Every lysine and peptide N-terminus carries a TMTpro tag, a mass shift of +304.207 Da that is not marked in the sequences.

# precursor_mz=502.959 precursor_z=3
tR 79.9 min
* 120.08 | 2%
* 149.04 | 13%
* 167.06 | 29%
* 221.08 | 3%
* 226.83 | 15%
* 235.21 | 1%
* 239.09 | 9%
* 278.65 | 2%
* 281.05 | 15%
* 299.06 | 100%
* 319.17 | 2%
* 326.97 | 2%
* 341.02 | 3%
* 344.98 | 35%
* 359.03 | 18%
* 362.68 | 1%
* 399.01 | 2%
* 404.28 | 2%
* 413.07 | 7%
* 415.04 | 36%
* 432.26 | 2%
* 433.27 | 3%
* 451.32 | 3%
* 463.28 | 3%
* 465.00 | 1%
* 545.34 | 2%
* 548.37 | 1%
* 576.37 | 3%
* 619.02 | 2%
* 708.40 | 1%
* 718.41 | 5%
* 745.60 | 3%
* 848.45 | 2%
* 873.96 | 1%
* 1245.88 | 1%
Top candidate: QIDGMLLLGSR, probable
PTMs: only the fixed ones | Share of listed intensity explained: 5% | Bonds covered: 5 of 10 | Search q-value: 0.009 | Observed mass: 1505.855 Da | Order taken from the database: I2-G4, M5-L6, G9-R11
Labelled peaks:
b4: 718.41
b1: 433.27
y5: 545.34
y3: 319.17
y4: 432.26

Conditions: Proteins were proteolysed with trypsin. Acquisition instrument: Orbitrap Fusion Lumos.